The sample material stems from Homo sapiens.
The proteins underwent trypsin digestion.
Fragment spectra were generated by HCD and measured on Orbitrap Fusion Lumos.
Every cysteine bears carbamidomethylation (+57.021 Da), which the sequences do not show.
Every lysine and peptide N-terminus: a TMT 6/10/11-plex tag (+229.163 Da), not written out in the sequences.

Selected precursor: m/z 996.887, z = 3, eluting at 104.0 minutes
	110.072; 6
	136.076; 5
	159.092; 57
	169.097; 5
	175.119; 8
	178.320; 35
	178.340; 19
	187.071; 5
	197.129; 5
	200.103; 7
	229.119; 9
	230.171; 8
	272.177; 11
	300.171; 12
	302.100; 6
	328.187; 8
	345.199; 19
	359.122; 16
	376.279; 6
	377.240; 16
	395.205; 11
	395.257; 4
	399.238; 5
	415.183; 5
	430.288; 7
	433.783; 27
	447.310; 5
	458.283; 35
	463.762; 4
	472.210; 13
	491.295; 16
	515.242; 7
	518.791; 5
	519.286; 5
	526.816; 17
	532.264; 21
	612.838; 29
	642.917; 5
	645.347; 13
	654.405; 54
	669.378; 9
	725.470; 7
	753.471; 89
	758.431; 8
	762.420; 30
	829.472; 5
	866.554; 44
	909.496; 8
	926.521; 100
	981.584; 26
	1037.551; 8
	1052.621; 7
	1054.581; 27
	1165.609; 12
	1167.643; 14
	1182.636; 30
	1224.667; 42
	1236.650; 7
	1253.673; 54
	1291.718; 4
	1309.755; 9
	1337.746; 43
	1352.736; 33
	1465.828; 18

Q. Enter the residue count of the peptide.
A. Its length is 25 residues.

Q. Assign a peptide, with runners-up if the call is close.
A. DIPVVIDADGLWLVAQQPALIHGYR, 0.99

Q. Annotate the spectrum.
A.
926.521: y8
753.471: b5
159.092: imm(W)
1253.673: y11
654.405: b4
866.554: b6
1337.746: b11
1224.667: b10
458.283: b2
1352.736: y12
1182.636: y10
1054.581: y9
981.584: b7
532.264: y4
345.199: b1
1465.828: y13
359.122: int(DADG)
1167.643: b9
645.347: y5
300.171: int(LW)
1165.609: y10-NH3
272.177: int(LW-CO)
395.205: y3
1309.755: a11
229.119: int(ID)
758.431: y6
1037.551: y9-NH3
909.496: y8-NH3
328.187: int(VID)
230.171: tag ion
175.119: y1
1236.650: y11-NH3
430.288: a2
515.242: y4-NH3
1052.621: b8
200.103: int(AQ)
302.100: int(DAD)
110.072: imm(H)
399.238: int(WLV)
519.286: y9-NH3^2
415.183: int(IDAD)
187.071: int(DA)
829.472: y7
197.129: int(PV)
136.076: imm(Y)
169.097: int(PA)
463.762: y8^2

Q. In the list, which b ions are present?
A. b1, b2, b4, b5, b6, b7, b8, b9, b10 and b11.

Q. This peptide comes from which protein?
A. ATP-dependent (S)-NAD(P)H-hydrate dehydratase (NAXD, Q8IW45), residues 175 to 199.

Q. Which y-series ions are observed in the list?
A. y1, y3, y4, y5, y6, y7, y8, y9, y10, y11, y12 and y13.